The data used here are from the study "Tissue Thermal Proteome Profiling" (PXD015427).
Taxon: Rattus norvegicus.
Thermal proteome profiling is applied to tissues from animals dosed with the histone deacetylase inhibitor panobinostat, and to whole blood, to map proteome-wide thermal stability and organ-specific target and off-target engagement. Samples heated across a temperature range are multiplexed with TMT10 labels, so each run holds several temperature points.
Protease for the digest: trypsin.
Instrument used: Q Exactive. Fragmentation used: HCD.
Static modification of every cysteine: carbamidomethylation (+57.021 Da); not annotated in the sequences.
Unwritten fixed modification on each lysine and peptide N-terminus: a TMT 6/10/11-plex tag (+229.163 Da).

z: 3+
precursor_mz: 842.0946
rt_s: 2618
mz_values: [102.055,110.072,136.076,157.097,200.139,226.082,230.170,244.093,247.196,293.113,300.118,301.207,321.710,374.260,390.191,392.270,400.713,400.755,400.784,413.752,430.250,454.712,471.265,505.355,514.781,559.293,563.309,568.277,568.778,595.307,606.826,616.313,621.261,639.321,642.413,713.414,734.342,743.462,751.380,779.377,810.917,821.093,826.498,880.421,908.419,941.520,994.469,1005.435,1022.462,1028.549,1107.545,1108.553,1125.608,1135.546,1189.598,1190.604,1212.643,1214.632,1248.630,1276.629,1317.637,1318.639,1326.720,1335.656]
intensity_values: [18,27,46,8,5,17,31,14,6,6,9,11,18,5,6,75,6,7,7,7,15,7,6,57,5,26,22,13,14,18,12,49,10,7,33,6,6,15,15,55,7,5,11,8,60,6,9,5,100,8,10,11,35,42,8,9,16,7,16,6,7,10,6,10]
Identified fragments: -
Shortlist: unassigned
Neutral mass: 2523.262 Da